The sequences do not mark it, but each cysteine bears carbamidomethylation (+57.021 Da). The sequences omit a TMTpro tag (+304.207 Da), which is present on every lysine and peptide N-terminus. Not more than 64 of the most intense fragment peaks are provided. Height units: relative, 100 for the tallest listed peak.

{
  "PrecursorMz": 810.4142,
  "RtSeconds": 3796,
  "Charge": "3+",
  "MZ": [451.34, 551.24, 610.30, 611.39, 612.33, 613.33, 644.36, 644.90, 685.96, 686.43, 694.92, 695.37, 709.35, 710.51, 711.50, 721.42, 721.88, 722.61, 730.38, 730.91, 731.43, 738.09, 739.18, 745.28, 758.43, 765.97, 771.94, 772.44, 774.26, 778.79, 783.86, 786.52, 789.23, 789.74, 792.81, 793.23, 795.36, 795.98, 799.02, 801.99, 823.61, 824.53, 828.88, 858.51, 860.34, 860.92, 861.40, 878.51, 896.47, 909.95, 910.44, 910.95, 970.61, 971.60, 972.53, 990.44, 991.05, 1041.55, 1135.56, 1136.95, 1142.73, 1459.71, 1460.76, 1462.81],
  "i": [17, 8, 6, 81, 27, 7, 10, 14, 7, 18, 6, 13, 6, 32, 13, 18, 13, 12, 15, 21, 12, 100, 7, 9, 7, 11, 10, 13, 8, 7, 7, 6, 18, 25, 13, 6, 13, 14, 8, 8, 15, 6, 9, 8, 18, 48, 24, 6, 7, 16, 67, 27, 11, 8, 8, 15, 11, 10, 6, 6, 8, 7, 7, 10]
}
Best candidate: SSEHINEGETAM[Oxidation]LVCK
Estimated confidence: high
Chemical formula: C89[13C]14H171N23[15N]4O35S2
Theoretical neutral mass: 2428.2223 Da
Precursor mass error: -0.6 ppm
Share of listed intensity explained: 42%
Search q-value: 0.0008
Protein: Basigin (BSG, P35613)
Taxon: Homo sapiens
Precursor neutral mass: 2428.221 Da
Order not fixed by the main ion series: S1-H4, G8-E9
Fragment matches: 451.34 -> y1, 611.39 -> y2, 710.51 -> y3, 823.61 -> y4, 970.61 -> y5, 1041.55 -> y6, 1142.73 -> y7, 786.52 -> y11^2, 745.28 -> b4, 858.51 -> b5, 972.53 -> b6, 551.24 -> b7^2, 644.36 -> b9^2, 694.92 -> b10^2, 1459.71 -> b11, 730.38 -> b11^2, 860.34 -> b13^2, 910.44 -> b14^2, 990.44 -> b15^2, 685.96 -> b10-18^2, 612.33 -> y2 isotope, 711.50 -> y3 isotope, 824.53 -> y4 isotope, 971.60 -> y5 isotope, 1460.76 -> b11 isotope

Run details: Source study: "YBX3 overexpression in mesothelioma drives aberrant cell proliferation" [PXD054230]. Sample organism: Homo sapiens. Conditions of this sample: material: cultured cells; extract: OOPS interface (RNA-bound proteins); mixed conditions: mesothelioma patient-derived cell lines 7T, 8T, 13T and healthy primary control cells. The proteins had been digested by trypsin. Fragment spectra were generated by CID and measured on Orbitrap Fusion Lumos. MS2 resolution: low (0.5 m/z tolerance).